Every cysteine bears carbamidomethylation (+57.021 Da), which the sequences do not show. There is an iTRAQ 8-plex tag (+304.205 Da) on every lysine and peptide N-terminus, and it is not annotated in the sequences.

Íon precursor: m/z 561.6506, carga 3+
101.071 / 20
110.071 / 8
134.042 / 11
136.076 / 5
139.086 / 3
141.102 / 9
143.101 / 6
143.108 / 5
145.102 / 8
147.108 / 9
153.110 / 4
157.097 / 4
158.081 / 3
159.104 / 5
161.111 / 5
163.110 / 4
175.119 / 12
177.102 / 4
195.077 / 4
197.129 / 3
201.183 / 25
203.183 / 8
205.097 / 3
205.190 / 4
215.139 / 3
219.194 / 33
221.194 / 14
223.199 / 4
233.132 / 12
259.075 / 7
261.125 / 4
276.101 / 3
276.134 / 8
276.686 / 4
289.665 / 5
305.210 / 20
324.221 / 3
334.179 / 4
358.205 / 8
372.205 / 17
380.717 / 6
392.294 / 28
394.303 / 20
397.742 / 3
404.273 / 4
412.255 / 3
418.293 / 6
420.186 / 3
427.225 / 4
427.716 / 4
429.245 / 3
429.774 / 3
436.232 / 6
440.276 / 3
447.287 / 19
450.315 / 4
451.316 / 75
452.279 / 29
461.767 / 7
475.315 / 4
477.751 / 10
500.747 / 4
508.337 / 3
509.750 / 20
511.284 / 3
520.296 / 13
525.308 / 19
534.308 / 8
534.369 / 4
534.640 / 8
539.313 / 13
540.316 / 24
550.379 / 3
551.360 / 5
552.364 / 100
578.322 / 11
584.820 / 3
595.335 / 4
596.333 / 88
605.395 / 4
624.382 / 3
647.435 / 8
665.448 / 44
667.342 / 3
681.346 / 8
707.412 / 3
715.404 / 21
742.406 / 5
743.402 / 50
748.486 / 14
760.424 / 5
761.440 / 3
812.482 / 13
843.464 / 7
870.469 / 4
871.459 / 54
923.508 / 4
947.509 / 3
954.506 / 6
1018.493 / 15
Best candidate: FSGFQM(ox)LTK
Chance of being right: 0.99
Modifications: oxidation on M6 | Formula: C63[13C]14H123N17[15N]2O20S | Mass error: -1.4 ppm | Explained intensity: 57% | Observed mass: 1681.930 Da
Labelled peaks: 101.071 immonium Q | 177.102 internal GF-CO | 197.129 internal LT-H2O | 205.097 internal GF | 215.139 internal LT | 233.132 internal M(ox)L-CO | 261.125 internal M(ox)L | 276.101 internal QM(ox) | 276.134 internal FQ | 276.686 y2(2+) | 305.210 tag ion | 324.221 y3-H2O(2+) | 397.742 y4-H2O(2+) | 420.186 internal SGFQ | 451.316 y1 | 452.279 b1 | 461.767 y5-H2O(2+) | 539.313 b2 | 540.316 p-CH4SO(3+) | 552.364 y2 | 578.322 b3-H2O | 596.333 b3 | 647.435 y3-H2O | 665.448 y3 | 715.404 a4 | 743.402 b4 | 748.486 y4-CH4SO | 812.482 y4 | 843.464 a5 | 871.459 b5 | 923.508 y5-NH3 | 1018.493 b6

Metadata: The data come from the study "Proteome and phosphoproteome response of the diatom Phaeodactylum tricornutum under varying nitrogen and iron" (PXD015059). The sample was taken from Phaeodactylum tricornutum. Recorded for this sample: material: cells. The proteins were cleaved with trypsin. MS/MS acquired on LTQ Orbitrap Velos.